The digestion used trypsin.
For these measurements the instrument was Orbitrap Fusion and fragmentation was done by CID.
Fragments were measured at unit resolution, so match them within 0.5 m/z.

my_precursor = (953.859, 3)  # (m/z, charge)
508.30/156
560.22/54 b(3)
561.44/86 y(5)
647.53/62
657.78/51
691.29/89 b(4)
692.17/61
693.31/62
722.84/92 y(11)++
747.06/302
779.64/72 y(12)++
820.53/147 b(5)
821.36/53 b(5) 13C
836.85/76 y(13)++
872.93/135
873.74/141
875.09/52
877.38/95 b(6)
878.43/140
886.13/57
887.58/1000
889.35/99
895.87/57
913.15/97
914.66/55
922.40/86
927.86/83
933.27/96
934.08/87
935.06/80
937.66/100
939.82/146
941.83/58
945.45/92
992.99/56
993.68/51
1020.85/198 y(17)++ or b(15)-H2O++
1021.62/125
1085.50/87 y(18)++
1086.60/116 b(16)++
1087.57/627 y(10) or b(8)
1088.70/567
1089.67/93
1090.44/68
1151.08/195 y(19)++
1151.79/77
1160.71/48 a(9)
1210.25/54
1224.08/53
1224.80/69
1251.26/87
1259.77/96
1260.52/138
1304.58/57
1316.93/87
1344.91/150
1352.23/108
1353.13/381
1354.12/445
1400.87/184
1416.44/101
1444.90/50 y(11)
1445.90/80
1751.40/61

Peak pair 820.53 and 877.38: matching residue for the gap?
A gap of 56.85 fits glycine (G), residue mass 57.02.

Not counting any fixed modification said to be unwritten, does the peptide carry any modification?
Yes, specifically a TMT 6/10/11-plex tag on the N-terminus, carbamidomethylation on C2 and a TMT 6/10/11-plex tag on K12.

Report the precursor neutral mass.
Taking the proton mass 1.00728 off the m/z and then multiplying by 3 gives 2858.555 Da.

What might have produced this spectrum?
1. (+229.16)-GC(+57.02)LMEGPLTNLK(+229.16)PSTLQFAPAR: 99%

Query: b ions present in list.
b3, b4, b5, b6 and b16.